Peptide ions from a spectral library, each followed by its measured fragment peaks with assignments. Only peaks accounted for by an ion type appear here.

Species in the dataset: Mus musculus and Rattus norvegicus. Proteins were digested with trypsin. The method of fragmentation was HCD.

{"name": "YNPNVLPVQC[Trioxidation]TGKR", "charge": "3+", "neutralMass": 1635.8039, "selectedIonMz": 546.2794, "mz_array": [101.072,136.076,169.134,175.120,197.129,212.104,214.121,231.147,250.120,261.088,278.116,303.216,311.172,325.190,360.238,424.260,425.214,461.286,468.733,489.208,571.253,588.278,612.278,684.338,701.362,722.329,723.309,740.337,839.405,936.461], "intensity_array": [0.16,1.00,0.26,0.77,0.09,0.88,0.06,0.11,0.09,0.17,0.29,0.11,0.83,0.13,0.80,0.19,0.07,0.41,0.32,0.08,0.12,0.20,0.26,0.11,0.09,0.11,0.25,0.15,0.11,0.70], "ion": ["Q immonium","Y immonium","internal PV-CO","y(1)+","internal PV","internal NP","internal NV","y(4)++","a(2)+","b(2)-NH3+","b(2)+","y(2)+","internal PNV","internal PVQ","y(3)+","internal PNVL","internal NPNV","y(4)+","y(8)++","b(4)+","b(5)-NH3+","b(5)+","y(5)+","b(6)-NH3+","b(6)+","y(6)-H2O+","y(6)-NH3+","y(6)+","y(7)+","y(8)+"]}
Confidence: 90%

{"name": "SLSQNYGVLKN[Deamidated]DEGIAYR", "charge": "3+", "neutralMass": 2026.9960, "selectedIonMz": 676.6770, "mz_array": [136.076,173.129,175.120,183.113,201.124,216.100,242.187,278.113,330.141,335.135,338.183,409.220,533.764,579.326,590.304,668.348,708.371,749.881,806.898,823.396,862.424,914.453,914.950,938.424,1066.514,1179.614,1278.659,1335.698,1336.706], "intensity_array": [0.09,1.00,0.09,0.03,0.21,0.14,0.05,0.03,0.08,0.06,0.04,0.08,0.06,0.11,0.06,0.08,0.13,0.08,0.11,0.11,0.05,0.21,0.26,0.35,0.16,0.12,0.03,0.04,0.07], "ion": ["Y immonium","a(2)+","y(1)+","b(2)-H2O+","b(2)+","internal SQ","internal LK","internal NY","internal SQN","internal NYG","y(2)+","y(3)+","y(9)++","y(5)+","y(10)++","y(12)++","y(6)+","y(13)++","y(14)++","y(7)+","y(15)-NH3++","y(16)++","y(16)++ iso1","y(8)+","y(9)+","y(10)+","y(11)+","y(12)+","y(12)+ iso1"]}
Confidence: 99%